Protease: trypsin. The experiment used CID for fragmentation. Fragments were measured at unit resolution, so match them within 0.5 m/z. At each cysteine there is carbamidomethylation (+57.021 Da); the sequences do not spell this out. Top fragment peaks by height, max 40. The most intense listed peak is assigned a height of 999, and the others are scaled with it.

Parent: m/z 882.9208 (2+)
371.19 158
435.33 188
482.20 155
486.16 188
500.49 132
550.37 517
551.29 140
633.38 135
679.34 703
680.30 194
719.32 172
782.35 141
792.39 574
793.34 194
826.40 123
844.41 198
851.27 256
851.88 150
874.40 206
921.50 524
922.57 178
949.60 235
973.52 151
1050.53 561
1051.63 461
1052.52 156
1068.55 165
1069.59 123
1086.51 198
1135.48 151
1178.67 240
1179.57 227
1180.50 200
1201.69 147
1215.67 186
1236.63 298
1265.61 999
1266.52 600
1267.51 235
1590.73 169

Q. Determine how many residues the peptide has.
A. Residues: 15.

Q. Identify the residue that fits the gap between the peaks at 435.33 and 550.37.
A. Difference 115.04, in line with aspartate (D) (residue mass 115.03).

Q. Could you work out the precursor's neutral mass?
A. With 1.00728 as the proton mass, (m/z − 1.00728) × 2 = 1763.827 Da.

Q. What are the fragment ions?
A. 435.33 y_3, 482.20 b_5-H2O, 500.49 b_5, 550.37 y_4, 551.29 y_4 M+1, 633.38 y_10^2, 679.34 y_5, 680.30 y_5 M+1, 792.39 y_6, 793.34 y_6 M+1, 826.40 b_8-H2O or y_14^2, 844.41 b_8, 921.50 y_7, 922.57 y_7 M+1, 973.52 b_9, 1050.53 y_8, 1051.63 y_8 M+1, 1068.55 b_10-H2O, 1086.51 b_10, 1178.67 y_9, 1215.67 b_11, 1265.61 y_10, 1266.52 y_10 M+1, 1590.73 b_14

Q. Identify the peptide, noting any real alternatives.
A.
  LGESLSQEELEDM[+15.9949]IR [0.99]

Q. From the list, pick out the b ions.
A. b5, b8, b9, b10, b11 and b14.